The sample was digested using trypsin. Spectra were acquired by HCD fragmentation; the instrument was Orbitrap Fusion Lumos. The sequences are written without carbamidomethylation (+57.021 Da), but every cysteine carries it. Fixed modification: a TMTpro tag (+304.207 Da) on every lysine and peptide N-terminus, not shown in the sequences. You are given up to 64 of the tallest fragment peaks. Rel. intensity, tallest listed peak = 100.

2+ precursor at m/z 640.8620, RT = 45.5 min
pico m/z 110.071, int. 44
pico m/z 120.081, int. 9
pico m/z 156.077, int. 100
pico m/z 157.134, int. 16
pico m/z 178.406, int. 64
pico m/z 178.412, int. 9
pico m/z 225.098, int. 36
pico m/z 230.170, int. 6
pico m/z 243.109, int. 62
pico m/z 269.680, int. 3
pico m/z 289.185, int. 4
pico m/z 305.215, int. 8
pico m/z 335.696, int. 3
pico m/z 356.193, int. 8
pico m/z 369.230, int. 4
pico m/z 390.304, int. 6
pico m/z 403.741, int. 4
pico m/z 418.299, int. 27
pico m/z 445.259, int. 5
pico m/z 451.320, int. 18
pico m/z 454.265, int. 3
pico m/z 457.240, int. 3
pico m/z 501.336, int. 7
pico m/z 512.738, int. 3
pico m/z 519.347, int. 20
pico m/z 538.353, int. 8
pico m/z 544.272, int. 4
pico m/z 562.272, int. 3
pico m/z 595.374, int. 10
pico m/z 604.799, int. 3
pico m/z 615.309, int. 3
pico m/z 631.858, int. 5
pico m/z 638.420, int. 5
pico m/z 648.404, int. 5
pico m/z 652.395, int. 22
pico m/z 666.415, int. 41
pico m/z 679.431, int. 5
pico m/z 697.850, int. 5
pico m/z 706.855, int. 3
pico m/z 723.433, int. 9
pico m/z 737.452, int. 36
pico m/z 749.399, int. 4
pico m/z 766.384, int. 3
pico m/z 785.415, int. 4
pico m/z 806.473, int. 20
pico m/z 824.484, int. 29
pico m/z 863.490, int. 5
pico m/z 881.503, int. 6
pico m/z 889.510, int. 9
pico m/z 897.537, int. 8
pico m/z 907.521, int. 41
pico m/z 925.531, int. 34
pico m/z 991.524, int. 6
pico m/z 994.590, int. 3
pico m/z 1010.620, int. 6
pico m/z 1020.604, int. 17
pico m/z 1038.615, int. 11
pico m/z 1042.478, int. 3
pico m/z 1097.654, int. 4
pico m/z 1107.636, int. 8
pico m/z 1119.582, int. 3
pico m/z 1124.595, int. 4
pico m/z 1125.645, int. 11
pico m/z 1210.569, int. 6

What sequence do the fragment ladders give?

The precursor sits at m/z 640.8620 with charge 2+, so the neutral mass is 1279.709 Da.

y series, C-terminal residue first, counted from water plus a proton (19.018):
y1 156.077: +137.059 = H
y2 243.109: +87.032 = S
y3 356.193: +113.084 = L/I
y4 457.240: +101.047 = T
y5 544.272: +87.032 = S
y6 615.309: +71.037 = A
Whole peptide (MH+) minus the last y ion: 665.41 = a gap (residues unknown)

Stepping through the b ions from the N-terminus, beginning from a proton (1.007):
b1 418.299: +417.292 = L/I with the terminal +304.21
b2 519.347: +101.048 = T
b3 666.415: +147.068 = F
b4 737.452: +71.037 = A
b5 824.484: +87.032 = S
b6 925.531: +101.047 = T
b7 1038.615: +113.084 = L/I
b8 1125.645: +87.030 = S
From the last b ion to the whole peptide (MH+, less water): 137.06 = H

With a calculated mass of 1279.710 Da, LTFASTLSH is the matched peptide. The ladders do not distinguish L from I.

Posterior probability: 0.99
Interpreted peaks:
156.077  y1
243.109  y2
356.193  y3
457.240  y4
544.272  y5
615.309  y6
418.299  b1
519.347  b2
666.415  b3
737.452  b4
824.484  b5
925.531  b6
1038.615  b7
1125.645  b8
225.098  y2-H2O
501.336  b2-H2O
648.404  b3-H2O
806.473  b5-H2O
907.521  b6-H2O
1020.604  b7-H2O
1107.636  b8-H2O
390.304  a1
638.420  a3
897.537  a6
1010.620  a7
1097.654  a8
631.858  precursor-H2O++
110.071  H immonium
120.081  F immonium
305.215  intact tag